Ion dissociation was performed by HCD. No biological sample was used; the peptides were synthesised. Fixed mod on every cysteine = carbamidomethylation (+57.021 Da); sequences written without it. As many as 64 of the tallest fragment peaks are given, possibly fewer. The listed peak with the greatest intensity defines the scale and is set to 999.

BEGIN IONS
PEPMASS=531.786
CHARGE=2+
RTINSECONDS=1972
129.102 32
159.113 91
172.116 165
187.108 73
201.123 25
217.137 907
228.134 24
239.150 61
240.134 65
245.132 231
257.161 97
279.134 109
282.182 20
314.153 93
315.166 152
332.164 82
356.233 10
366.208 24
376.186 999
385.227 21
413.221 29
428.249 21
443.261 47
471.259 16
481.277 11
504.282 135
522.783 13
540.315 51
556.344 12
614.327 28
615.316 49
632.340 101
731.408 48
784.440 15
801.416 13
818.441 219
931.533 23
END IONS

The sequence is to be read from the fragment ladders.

Precursor: m/z 531.786; charge: 2+; neutral mass: 1061.557 Da.

Starting from water plus a proton (19.018), the y series reads from the C-terminus:
y2 279.134: +260.116 = perhaps L/I + M(+15.99), or P + Y (order unknown)
y3 376.186: +97.052 = P
y4 504.282: +128.096 = K
y5 632.340: +128.058 = Q
y6 731.408: +99.068 = V
y7 818.441: +87.033 = S
y8 931.533: +113.092 = L/I
From the end of the y ladder to the whole peptide (MH+): 131.03 = M

From the N-terminus, the b series, with one proton (1.007) as its origin:
b2 245.132: +244.125 = perhaps F + P, or L/I + M (order unknown)
b3 332.164: +87.032 = S
b? 784.440: +452.276 = unidentified residues
Going from the last b ion to the whole peptide (MH+ minus water): 260.11 = perhaps L/I + M(+15.99), or P + Y (order unknown)

Reading, N- to C-terminus: MLSVQKP[260.116] (unresolved stretches are given as masses). Leu and Ile weigh the same, so both are written L.

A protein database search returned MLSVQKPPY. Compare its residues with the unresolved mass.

260.116 = PY (calculated 260.116)
Calculated mass 1061.558 Da; observed 1061.557 Da.

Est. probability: 99%
Fragment ions:
y3: 376.186
a2: 217.137
b2: 245.132
y7: 818.441
int. SVQ: 315.166
y4: 504.282
y2: 279.134
y5: 632.340
int. QK: 257.161
b3-H2O: 314.153
int. SV-CO: 159.113
b3: 332.164
int. SV: 187.108
y5-NH3: 615.316
y6: 731.408
int. SVQK: 443.261
b4-H2O: 413.221
int. LS: 201.123
y6++: 366.208
int. VQ: 228.134
y8: 931.533
int. LSVQ: 428.249
b7: 784.440
y7-NH3: 801.416
prec-H2O++: 522.783